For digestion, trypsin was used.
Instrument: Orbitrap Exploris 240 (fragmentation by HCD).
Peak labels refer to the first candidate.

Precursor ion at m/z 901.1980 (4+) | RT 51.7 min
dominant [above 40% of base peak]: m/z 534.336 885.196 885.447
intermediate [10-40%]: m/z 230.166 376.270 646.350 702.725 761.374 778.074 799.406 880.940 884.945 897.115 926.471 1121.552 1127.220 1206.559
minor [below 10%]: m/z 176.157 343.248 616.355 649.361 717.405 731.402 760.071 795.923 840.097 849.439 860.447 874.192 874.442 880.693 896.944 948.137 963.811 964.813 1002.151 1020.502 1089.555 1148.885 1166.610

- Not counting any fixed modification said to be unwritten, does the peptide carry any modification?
  Yes; a TMT 6/10/11-plex tag on the N-terminus, a TMT 6/10/11-plex tag on K7, a TMT 6/10/11-plex tag on K13, oxidation on M14 and a TMT 6/10/11-plex tag on K25.

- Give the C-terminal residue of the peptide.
  K, that is, lysine.

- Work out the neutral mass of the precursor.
  It comes to 3600.763 Da, via (m/z − 1.00728) × 4.

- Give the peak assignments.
  376.270: y1, 534.336: y3, 649.361: y4, 849.439: y6, 1020.502: y8, 1206.559: y10, 343.248: b1, 646.350: b4, 761.374: b5, 616.355: b7 2+, 731.402: b9 2+, 795.923: b10 2+, 860.447: b11 2+, 799.406: b15 3+, 885.196: p-CH4SO 4+, 896.944: p-NH3 4+, 230.166: intact tag, 885.447: p-CH4SO 4+ iso1

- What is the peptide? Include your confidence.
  {"[+229.1629]-LSTDDLK[+229.1629]TEEEGK[+229.1629]M[+15.9949]DGEGNAEDGTK[+229.1629]": 0.99}

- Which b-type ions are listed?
  b1, b4, b5, b7, b9, b10, b11 and b15.

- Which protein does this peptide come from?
  Sodium channel regulatory subunit beta-2 (Scn2b, Q56A07), residues 191 to 215.

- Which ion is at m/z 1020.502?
  You are looking at y8 at m/z 1020.502, which corresponds to the last 8 residues (GNAEDGTK), charge 1+.